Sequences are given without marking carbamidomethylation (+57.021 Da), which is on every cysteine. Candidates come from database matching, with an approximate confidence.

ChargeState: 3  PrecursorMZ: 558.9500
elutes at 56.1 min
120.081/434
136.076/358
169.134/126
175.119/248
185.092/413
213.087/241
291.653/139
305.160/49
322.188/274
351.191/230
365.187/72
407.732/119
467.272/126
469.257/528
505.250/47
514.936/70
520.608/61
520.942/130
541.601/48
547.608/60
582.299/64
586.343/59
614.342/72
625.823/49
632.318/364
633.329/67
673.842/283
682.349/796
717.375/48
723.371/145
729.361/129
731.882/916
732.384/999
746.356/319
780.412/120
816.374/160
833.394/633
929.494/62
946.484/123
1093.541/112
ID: DPVNRFLSNYFFR (0.99)
Modifications: none
Chemical formula: C79H111N21O20
Calculated monoisotopic mass: 1673.8314 Da
Error: -1.9 ppm
Matched intensity: 89%
Stretches of unproven order: N4-R5
Interpreted peaks: 732.384 y11²⁺ 13C; 731.882 y11²⁺; 682.349 y10²⁺; 833.394 y6; 469.257 y3; 120.081 imm(F); 185.092 a2; 632.318 y4; 136.076 imm(Y); 746.356 y5; 673.842 y10-NH3²⁺; 322.188 y2; 175.119 y1; 213.087 b2; 816.374 y6-NH3; 723.371 y11-NH3²⁺; 291.653 b5²⁺; 729.361 b6; 467.272 PVNR internal; 946.484 y7; 780.412 y12²⁺; 1093.541 y8; 365.187 b6²⁺; 614.342 PVNRF internal; 582.299 b5; 929.494 b8; 520.608 y12³⁺; 305.160 y2-NH3

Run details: Species of origin: Homo sapiens. The digesting enzyme was trypsin. The spectra were recorded with HCD fragmentation.